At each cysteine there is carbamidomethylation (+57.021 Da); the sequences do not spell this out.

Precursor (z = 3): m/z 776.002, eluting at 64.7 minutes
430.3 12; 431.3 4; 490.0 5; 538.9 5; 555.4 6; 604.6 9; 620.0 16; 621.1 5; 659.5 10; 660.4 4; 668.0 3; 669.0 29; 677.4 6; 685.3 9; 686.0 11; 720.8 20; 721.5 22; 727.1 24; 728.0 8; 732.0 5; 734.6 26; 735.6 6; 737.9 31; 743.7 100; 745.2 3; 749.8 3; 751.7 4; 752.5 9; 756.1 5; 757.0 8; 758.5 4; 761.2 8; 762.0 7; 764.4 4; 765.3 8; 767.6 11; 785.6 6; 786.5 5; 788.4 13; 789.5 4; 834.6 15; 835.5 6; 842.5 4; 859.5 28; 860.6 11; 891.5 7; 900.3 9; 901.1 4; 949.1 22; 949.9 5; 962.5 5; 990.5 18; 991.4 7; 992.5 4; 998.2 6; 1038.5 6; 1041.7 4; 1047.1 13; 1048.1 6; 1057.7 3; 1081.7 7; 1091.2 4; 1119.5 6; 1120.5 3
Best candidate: KAVS[Phospho]MHEVNMEMAENDPVSK 99%
Modified residues: phosphorylation on S4
Molecular formula: C92H153N26O36PS3
Calculated mass: 2324.9841 Da
Explained intensity: 57%
Bond coverage: 9 of 19
Order not fixed by the main ion series: K1-V8, N9-M10, P17-V18, S19-K20
Peak assignments:
430.3 12 [y4 or y8 2+]; 431.3 4 [n/a]; 490.0 5 [n/a]; 538.9 5 [n/a]; 555.4 6 [b10-H3PO4 2+]; 604.6 9 [b10 2+]; 620.0 16 [b11-H3PO4 2+]; 621.1 5 [n/a]; 659.5 10 [y6]; 660.4 4 [y6 M+1]; 668.0 3 [n/a]; 669.0 29 [b11 2+]; 677.4 6 [n/a]; 685.3 9 [n/a]; 686.0 11 [n/a]; 720.8 20 [n/a]; 721.5 22 [n/a]; 727.1 24 [n/a]; 728.0 8 [n/a]; 732.0 5 [n/a]; 734.6 26 [b12 2+]; 735.6 6 [n/a]; 737.9 31 [n/a]; 743.7 100 [parent-H3PO4 3+]; 745.2 3 [n/a]; 749.8 3 [n/a]; 751.7 4 [n/a]; 752.5 9 [n/a]; 756.1 5 [n/a]; 757.0 8 [n/a]; 758.5 4 [n/a]; 761.2 8 [n/a]; 762.0 7 [n/a]; 764.4 4 [n/a]; 765.3 8 [n/a]; 767.6 11 [n/a]; 785.6 6 [b14-H3PO4 2+]; 786.5 5 [n/a]; 788.4 13 [y7]; 789.5 4 [y7 M+1]; 834.6 15 [b14 2+]; 835.5 6 [n/a]; 842.5 4 [n/a]; 859.5 28 [y8]; 860.6 11 [y8 M+1]; 891.5 7 [b15 2+]; 900.3 9 [b16-H3PO4 2+]; 901.1 4 [n/a]; 949.1 22 [b16 2+]; 949.9 5 [n/a]; 962.5 5 [b8]; 990.5 18 [y9]; 991.4 7 [y9 M+1]; 992.5 4 [n/a]; 998.2 6 [b18-H3PO4 2+]; 1038.5 6 [n/a]; 1041.7 4 [b19-H3PO4 2+]; 1047.1 13 [b18 2+]; 1048.1 6 [n/a]; 1057.7 3 [n/a]; 1081.7 7 [n/a]; 1091.2 4 [n/a]; 1119.5 6 [y10]; 1120.5 3 [y10 M+1]

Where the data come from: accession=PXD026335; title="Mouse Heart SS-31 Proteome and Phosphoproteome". The material is from Mus musculus. Conditions of this sample: material: heart; extract: phosphopeptide enrichment (Fe-IMAC); method: LTQ Orbitrap Velos, CID ion trap MS/MS. Proteins were proteolysed with trypsin. Fragmentation was carried out by CID. Fragment masses are of low resolution, good to about 0.5 m/z.